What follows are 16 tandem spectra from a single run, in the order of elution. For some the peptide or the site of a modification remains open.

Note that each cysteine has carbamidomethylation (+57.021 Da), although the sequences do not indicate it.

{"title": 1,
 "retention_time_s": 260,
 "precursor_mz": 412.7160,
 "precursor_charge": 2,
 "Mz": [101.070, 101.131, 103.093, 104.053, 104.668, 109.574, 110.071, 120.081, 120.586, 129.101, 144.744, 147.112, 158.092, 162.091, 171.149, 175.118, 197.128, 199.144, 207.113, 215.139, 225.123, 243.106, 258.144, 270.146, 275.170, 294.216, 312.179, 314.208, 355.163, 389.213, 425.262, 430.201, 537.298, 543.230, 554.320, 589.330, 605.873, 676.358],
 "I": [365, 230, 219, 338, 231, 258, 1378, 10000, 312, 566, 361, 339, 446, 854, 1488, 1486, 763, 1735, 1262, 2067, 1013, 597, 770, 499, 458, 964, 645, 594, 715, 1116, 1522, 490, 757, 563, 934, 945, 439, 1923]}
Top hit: unidentified

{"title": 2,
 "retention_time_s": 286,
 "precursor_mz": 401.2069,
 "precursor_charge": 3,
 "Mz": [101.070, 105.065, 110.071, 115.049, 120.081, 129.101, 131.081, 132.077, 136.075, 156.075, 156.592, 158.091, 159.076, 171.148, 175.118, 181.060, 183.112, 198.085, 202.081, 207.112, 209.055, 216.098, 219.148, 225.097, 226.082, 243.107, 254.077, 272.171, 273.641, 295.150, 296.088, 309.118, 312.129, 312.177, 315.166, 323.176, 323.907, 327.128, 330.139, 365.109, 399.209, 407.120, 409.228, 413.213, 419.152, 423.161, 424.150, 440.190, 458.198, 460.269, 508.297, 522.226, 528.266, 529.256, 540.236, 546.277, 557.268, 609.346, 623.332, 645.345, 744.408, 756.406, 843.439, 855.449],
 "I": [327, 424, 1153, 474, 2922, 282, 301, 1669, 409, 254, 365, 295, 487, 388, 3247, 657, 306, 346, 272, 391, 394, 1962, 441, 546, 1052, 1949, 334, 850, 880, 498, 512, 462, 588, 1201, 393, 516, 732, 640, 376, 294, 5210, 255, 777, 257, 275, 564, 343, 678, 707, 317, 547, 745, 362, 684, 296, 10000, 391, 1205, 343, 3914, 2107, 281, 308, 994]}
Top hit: NQSQVVFSHR
Posterior probability: 99%
Bonds covered: 8 of 9
Peak assignments: y(1) = 175.118, y(2) = 312.177, y(2) 2+ = 156.592, y(3) = 399.209, y(4) = 546.277, y(4) 2+ = 273.641, y(5) = 645.345, y(5) 2+ = 323.176, y(6) = 744.408, b(2) = 243.107, b(3) = 330.139, b(4) = 458.198, b(5) = 557.268, y(1)-NH3 = 158.091, y(2)-NH3 = 295.150, y(4)-H2O = 528.266, y(4)-NH3 = 529.256, y(7)-NH3 = 855.449, b(2)-H2O = 225.097, b(2)-NH3 = 226.082, b(3)-H2O = 312.129, b(4)-H2O = 440.190, b(5)-NH3 = 540.236, QS-H2O internal = 198.085, QS internal = 216.098, SQV internal = 315.166, imm(Q) = 101.070, imm(H) = 110.071, imm(F) = 120.081

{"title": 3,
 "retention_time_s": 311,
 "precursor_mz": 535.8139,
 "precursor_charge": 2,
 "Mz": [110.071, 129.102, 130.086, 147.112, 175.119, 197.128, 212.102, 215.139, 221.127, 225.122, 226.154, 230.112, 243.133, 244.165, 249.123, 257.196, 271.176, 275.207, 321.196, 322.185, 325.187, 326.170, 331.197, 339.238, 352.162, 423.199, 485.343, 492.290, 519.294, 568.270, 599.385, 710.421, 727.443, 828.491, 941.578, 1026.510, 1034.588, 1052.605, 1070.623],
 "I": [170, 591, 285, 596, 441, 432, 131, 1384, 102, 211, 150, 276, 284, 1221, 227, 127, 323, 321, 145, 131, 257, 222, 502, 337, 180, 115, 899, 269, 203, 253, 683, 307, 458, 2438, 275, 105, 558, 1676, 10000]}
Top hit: ELTQNPLKK
Posterior probability: 99%
Bonds covered: 7 of 8
Peak assignments: y(1) = 147.112, y(2) = 275.207, y(4) = 485.343, y(5) = 599.385, y(6) = 727.443, y(7) = 828.491, y(8) = 941.578, b(2) = 243.133, y(1)-H2O = 129.102, y(1)-NH3 = 130.086, y(2)-H2O = 257.196, y(6)-NH3 = 710.421, b(2)-H2O = 225.122, b(3)-H2O = 326.170, b(5)-H2O = 568.270, a(2) = 215.139, parent = 1070.623, NPL internal = 325.187, PLK internal = 339.238

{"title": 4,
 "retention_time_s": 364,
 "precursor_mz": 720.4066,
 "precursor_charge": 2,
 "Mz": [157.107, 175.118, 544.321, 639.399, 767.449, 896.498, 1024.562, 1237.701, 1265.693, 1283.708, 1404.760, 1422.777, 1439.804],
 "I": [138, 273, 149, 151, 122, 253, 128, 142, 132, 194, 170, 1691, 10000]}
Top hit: RQQLLQEQQLR
Posterior probability: 90%
Bonds covered: 6 of 10
Peak assignments: y(1) = 175.118, y(4) = 544.321, y(10) = 1283.708, b(5) = 639.399, b(6) = 767.449, b(7) = 896.498, b(8) = 1024.562, b(10) = 1265.693, y(1)-H2O = 157.107, a(10) = 1237.701, parent = 1439.804

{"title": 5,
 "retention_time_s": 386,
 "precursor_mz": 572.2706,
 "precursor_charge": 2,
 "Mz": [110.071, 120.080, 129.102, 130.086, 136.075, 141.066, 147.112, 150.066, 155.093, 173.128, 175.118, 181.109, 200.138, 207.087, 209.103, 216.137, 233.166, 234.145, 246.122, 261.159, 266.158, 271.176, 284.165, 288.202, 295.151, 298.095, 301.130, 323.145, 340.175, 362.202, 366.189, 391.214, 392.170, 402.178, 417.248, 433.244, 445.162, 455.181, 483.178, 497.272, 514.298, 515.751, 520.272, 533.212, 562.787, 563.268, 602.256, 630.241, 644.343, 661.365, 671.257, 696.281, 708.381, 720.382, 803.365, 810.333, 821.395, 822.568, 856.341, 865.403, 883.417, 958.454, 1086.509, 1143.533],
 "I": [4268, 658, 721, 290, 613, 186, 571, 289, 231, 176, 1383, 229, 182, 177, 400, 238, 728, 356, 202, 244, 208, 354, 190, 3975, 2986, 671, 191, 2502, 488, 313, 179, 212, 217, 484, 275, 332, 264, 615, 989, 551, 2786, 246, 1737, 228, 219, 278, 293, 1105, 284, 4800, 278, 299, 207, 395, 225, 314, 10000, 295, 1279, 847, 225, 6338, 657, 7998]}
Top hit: GGAHCFPELR
Posterior probability: 99%
Bonds covered: 8 of 9
Peak assignments: y(1) = 175.118, y(2) = 288.202, y(3) = 417.248, y(4) = 514.298, y(5) = 661.365, y(6) = 821.395, y(7) = 958.454, y(9) = 1086.509, b(4) = 323.145, b(5) = 483.178, b(6) = 630.241, b(8) = 856.341, y(2)-NH3 = 271.176, y(4)-NH3 = 497.272, y(5)-NH3 = 644.343, a(4) = 295.151, a(5) = 455.181, parent-H2O 2+ = 563.268, parent = 1143.533, AH-CO internal = 181.109, AH internal = 209.103, HC internal = 298.095, HCF internal = 445.162, imm(H) = 110.071, imm(F) = 120.080

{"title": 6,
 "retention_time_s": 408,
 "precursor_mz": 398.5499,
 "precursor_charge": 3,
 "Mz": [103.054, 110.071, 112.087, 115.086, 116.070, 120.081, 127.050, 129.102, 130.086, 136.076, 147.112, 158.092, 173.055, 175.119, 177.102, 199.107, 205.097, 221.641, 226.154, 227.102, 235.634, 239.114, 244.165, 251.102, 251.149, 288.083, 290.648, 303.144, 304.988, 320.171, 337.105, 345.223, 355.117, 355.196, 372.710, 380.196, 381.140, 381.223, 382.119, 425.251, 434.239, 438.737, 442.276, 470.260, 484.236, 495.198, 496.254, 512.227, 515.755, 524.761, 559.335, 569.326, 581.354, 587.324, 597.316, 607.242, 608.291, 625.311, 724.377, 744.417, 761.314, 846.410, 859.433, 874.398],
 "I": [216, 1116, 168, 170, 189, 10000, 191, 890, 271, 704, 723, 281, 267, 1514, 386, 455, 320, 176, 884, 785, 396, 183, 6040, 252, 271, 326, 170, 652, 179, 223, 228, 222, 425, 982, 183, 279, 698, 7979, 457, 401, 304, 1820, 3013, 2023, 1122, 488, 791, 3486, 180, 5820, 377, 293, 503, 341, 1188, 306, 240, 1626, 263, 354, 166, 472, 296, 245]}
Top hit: CTHLIVPEPK
Posterior probability: 99%
Bonds covered: 5 of 9
Peak assignments: y(1) = 147.112, y(2) = 244.165, y(4) = 470.260, y(4) 2+ = 235.634, y(5) = 569.326, b(4) = 512.227, b(5) = 625.311, b(6) = 724.377, y(1)-H2O = 129.102, y(1)-NH3 = 130.086, y(2)-H2O = 226.154, y(3)-H2O = 355.196, a(4) = 484.236, parent 2+ = 597.316, imm(H) = 110.071

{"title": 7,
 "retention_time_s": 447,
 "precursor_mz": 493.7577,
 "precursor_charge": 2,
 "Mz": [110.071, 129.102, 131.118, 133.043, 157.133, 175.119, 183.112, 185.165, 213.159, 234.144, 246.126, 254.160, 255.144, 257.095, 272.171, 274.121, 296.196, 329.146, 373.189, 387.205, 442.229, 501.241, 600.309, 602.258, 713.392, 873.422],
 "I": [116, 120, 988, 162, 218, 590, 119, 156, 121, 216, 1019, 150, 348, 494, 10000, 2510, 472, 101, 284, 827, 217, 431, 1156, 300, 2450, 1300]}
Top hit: unidentified

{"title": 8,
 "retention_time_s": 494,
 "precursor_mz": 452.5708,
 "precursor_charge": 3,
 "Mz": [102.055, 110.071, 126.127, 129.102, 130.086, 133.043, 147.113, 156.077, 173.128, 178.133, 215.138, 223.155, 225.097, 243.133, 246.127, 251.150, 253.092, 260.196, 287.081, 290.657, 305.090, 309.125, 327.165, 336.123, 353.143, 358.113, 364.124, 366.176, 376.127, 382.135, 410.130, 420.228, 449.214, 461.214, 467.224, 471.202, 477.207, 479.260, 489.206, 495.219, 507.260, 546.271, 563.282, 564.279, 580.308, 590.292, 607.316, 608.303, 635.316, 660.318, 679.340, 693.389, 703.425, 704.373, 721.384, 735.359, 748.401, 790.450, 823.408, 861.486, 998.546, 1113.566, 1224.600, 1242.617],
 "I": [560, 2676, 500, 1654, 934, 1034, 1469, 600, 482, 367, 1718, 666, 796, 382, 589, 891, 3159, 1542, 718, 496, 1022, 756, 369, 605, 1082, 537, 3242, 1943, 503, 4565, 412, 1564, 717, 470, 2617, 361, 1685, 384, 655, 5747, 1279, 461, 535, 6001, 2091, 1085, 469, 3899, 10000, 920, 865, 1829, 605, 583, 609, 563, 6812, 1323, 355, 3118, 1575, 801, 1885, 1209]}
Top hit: LEDHLLAGSCLK
Posterior probability: 99%
Bonds covered: 11 of 11
Peak assignments: y(1) = 147.113, y(2) = 260.196, y(3) = 420.228, y(4) = 507.260, y(5) = 564.279, y(6) = 635.316, y(7) = 748.401, y(8) = 861.486, y(9) = 998.546, y(10) = 1113.566, y(11) = 1242.617, b(2) = 243.133, b(4) = 495.219, b(5) = 608.303, b(6) = 721.384, y(1)-H2O = 129.102, y(1)-NH3 = 130.086, y(5)-H2O = 546.271, y(11)-H2O = 1224.600, b(4)-H2O = 477.207, b(5)-H2O = 590.292, a(2) = 215.138, a(4) = 467.224, a(5) = 580.308, a(6) = 693.389, HL-CO internal = 223.155, DH-CO internal = 225.097, HL internal = 251.150, DH internal = 253.092, GSC-H2O internal = 287.081, GSC internal = 305.090, EDH-H2O internal = 364.124, DHL internal = 366.176, AGSC internal = 376.127, EDH internal = 382.135, DHLL internal = 479.260, imm(E) = 102.055, imm(H) = 110.071, imm(C(cam)) = 133.043

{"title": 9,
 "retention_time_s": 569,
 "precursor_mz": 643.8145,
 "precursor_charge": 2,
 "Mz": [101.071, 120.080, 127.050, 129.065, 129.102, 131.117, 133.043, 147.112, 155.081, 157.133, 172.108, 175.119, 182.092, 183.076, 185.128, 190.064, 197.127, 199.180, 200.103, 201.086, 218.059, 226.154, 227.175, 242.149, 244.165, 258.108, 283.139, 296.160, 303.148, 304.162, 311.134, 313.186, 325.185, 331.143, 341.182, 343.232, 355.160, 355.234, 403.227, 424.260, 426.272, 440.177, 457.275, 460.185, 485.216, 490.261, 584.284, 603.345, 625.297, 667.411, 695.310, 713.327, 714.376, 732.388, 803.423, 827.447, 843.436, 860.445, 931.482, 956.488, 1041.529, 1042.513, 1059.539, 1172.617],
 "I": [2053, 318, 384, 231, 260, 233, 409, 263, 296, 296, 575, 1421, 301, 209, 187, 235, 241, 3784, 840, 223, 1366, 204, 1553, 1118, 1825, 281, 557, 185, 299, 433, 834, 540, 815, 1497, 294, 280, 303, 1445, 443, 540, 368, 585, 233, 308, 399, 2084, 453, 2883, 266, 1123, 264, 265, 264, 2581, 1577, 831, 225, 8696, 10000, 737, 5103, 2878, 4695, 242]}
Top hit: CGLECPLNVPK
Posterior probability: 90%
Bonds covered: 8 of 10
Peak assignments: y(1) = 147.112, y(2) = 244.165, y(3) = 343.232, y(4) = 457.275, y(6) = 667.411, y(7) = 827.447, y(8) = 956.488, b(2) = 218.059, b(3) = 331.143, b(4) = 460.185, y(1)-H2O = 129.102, y(2)-H2O = 226.154, a(1) = 133.043, a(2) = 190.064, a(3) = 303.148

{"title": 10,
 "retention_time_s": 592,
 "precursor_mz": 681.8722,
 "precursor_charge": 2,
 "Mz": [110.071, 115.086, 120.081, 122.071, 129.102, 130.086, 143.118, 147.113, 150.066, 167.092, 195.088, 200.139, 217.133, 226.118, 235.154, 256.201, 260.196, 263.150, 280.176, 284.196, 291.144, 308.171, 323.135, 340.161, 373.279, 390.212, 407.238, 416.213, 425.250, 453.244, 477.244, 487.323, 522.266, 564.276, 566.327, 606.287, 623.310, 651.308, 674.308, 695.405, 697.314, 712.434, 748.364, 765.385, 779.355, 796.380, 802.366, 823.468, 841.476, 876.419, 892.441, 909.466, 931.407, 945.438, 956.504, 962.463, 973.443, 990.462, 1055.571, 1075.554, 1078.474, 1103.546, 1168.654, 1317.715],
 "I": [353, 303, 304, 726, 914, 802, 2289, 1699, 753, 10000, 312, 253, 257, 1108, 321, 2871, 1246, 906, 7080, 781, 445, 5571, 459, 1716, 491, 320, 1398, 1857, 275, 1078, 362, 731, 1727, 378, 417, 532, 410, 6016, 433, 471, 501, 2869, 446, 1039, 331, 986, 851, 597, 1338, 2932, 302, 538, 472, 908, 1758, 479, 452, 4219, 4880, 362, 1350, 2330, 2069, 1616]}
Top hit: no peptide assigned

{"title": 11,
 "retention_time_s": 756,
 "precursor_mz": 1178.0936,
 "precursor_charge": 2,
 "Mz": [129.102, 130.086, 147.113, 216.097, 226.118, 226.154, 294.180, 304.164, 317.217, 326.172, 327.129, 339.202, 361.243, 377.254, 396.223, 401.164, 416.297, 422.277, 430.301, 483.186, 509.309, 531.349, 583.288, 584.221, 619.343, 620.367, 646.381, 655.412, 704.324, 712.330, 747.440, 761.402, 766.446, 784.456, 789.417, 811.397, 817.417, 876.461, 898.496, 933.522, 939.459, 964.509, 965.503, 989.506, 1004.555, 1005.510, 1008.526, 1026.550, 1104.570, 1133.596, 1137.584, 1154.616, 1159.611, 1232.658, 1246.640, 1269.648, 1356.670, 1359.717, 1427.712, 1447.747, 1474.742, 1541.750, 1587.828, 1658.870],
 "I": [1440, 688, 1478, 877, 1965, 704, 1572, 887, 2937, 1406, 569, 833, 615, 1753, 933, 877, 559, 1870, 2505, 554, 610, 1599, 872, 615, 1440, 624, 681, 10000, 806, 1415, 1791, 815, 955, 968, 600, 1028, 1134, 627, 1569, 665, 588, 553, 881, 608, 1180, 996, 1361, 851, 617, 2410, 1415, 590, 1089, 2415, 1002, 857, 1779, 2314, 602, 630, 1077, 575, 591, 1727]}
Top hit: GGEDGPAIAIDLSGINETNDLKR
Posterior probability: 90%
Bonds covered: 9 of 22
Peak assignments: y(3) = 416.297, y(8) = 989.506, y(10) = 1159.611, y(11) = 1246.640, y(12) = 1359.717, y(13) = 1474.742, y(14) = 1587.828, y(15) = 1658.870, b(7) = 584.221, a(3) = 216.097

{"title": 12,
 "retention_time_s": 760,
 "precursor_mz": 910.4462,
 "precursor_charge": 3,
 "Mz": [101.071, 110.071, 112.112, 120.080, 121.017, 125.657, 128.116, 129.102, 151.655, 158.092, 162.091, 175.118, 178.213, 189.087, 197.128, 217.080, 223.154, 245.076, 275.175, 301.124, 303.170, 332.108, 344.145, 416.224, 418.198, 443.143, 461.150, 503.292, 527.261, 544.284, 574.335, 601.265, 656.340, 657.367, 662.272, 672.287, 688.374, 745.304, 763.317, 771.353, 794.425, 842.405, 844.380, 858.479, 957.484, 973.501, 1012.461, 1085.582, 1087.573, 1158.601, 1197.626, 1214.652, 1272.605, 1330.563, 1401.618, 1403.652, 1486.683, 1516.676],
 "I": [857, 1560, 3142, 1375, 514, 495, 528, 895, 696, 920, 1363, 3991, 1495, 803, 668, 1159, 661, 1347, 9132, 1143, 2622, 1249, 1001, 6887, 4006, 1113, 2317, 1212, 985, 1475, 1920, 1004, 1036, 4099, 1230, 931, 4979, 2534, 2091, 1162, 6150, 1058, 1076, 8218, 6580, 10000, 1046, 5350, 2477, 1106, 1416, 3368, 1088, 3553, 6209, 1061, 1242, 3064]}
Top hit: none found

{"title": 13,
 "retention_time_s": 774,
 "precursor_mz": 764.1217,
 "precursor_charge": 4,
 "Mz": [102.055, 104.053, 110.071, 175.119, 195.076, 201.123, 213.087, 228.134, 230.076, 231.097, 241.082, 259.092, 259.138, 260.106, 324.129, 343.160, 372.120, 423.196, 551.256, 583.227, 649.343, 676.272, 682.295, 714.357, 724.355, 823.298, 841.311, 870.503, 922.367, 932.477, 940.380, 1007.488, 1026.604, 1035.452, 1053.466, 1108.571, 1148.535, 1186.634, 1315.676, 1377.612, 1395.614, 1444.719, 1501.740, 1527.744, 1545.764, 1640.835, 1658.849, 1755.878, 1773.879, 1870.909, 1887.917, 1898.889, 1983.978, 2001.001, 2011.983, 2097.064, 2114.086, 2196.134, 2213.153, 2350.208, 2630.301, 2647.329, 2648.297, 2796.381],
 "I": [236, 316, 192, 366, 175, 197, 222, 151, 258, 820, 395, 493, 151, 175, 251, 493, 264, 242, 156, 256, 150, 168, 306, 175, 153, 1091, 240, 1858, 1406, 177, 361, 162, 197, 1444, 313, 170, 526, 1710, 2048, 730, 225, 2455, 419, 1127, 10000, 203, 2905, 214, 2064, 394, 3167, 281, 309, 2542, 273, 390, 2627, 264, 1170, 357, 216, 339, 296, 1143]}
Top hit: EEMQDAHVILNDITEECRPPSSLITR
Posterior probability: 99%
Bonds covered: 15 of 25
Peak assignments: y(1) = 175.119, y(8) = 870.503, y(9) = 1026.604, y(10) = 1186.634, y(11) = 1315.676, y(12) = 1444.719, y(13) = 1545.764, y(14) = 1658.849, y(15) = 1773.879, y(16) = 1887.917, y(17) = 2001.001, y(18) = 2114.086, y(19) = 2213.153, y(20) = 2350.208, b(2) = 259.092, b(7) = 841.311, b(8) = 940.380, b(9) = 1053.466, b(12) = 1395.614, y(2)-NH3 = 259.138, y(11)-H2O 2+ = 649.343, y(13)-H2O = 1527.744, y(14)-H2O = 1640.835, y(15)-H2O = 1755.878, y(17)-NH3 = 1983.978, y(18)-NH3 = 2097.064, y(19)-NH3 = 2196.134, y(23)-NH3 = 2647.329, b(2)-H2O = 241.082, b(3)-H2O = 372.120, b(7)-H2O = 823.298, b(8)-H2O = 922.367, b(9)-H2O = 1035.452, b(10)-H2O = 1148.535, b(12)-H2O = 1377.612, a(1) = 102.055, a(2) = 231.097, SL internal = 201.123, LN internal = 228.134, ND internal = 230.076, MQ internal = 260.106, DAH internal = 324.129, LND internal = 343.160, DAHV internal = 423.196, imm(M) = 104.053, imm(H) = 110.071

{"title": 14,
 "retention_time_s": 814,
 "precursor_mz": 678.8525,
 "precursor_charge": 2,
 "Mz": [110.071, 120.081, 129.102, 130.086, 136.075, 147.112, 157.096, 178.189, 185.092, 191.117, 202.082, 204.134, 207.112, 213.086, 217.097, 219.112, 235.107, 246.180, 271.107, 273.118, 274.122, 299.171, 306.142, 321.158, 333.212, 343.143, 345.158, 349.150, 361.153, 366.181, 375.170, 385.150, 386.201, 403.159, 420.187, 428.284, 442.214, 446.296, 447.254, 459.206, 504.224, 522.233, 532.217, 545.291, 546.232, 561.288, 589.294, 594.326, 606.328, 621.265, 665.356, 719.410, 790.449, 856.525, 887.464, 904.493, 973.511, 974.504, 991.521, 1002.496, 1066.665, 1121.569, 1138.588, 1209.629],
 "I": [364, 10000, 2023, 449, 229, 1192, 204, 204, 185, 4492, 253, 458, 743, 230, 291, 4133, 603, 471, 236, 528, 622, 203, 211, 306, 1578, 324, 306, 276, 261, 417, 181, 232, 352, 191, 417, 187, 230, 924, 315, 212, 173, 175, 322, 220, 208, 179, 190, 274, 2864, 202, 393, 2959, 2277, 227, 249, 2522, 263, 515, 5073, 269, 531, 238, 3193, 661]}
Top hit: FAFSNALCLSVK
Posterior probability: 99%
Bonds covered: 11 of 11
Peak assignments: y(1) = 147.112, y(2) = 246.180, y(3) = 333.212, y(4) = 446.296, y(5) = 606.328, y(6) = 719.410, y(7) = 790.449, y(8) = 904.493, y(9) = 991.521, y(10) = 1138.588, y(11) = 1209.629, b(2) = 219.112, b(3) = 366.181, y(1)-H2O = 129.102, y(1)-NH3 = 130.086, y(4)-H2O = 428.284, y(5)-NH3 = 589.294, y(8)-NH3 = 887.464, y(9)-H2O = 973.511, y(9)-NH3 = 974.504, y(10)-NH3 = 1121.569, y(10)-NH3 2+ = 561.288, b(6)-NH3 = 621.265, a(2) = 191.117, SN internal = 202.082, FS-CO internal = 207.112, FS-H2O internal = 217.097, FS internal = 235.107, SNA internal = 273.118, LC internal = 274.122, NAL internal = 299.171, AFS internal = 306.142, CLS-H2O internal = 343.143, ALC internal = 345.158, FSN internal = 349.150, CLS internal = 361.153, SNAL internal = 386.201, AFSN internal = 420.187, imm(F) = 120.081

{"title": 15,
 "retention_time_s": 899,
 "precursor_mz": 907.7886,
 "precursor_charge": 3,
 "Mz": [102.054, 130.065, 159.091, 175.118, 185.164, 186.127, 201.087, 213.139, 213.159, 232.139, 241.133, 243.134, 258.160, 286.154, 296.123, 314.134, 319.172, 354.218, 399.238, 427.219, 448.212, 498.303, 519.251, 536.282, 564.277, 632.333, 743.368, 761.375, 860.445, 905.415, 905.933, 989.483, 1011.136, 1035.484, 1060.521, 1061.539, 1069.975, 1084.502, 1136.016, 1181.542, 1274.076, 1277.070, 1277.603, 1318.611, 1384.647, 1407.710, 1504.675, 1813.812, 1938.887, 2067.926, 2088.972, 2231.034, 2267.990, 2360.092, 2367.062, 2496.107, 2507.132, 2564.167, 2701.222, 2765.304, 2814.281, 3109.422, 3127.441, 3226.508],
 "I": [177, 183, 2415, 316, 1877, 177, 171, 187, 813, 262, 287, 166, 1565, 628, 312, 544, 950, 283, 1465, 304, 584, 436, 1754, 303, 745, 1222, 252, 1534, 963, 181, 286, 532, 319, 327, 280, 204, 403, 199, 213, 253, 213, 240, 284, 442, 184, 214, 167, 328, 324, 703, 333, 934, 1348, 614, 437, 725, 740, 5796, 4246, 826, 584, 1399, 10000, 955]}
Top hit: no peptide assigned

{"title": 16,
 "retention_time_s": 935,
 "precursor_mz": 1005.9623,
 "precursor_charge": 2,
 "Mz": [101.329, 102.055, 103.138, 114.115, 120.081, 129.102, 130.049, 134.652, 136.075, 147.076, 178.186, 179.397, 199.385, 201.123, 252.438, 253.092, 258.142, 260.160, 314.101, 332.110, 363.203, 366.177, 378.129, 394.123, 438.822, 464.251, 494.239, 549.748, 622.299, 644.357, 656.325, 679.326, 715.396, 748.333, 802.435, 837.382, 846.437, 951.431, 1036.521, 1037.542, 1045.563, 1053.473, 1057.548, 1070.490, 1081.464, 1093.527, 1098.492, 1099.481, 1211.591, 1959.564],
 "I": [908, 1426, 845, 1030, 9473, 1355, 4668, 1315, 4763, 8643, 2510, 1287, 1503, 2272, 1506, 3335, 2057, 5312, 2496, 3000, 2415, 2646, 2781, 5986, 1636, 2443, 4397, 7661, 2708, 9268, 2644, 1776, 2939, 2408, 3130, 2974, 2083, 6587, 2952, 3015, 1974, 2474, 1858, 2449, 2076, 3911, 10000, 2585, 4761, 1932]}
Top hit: unidentified

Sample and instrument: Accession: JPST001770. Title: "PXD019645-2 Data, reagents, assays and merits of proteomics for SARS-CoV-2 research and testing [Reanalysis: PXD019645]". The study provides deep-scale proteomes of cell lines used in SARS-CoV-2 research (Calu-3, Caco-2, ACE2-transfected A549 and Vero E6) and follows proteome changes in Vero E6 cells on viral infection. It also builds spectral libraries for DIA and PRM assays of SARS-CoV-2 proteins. The proteins had been digested by trypsin. The peptides were measured on Orbitrap Fusion Lumos.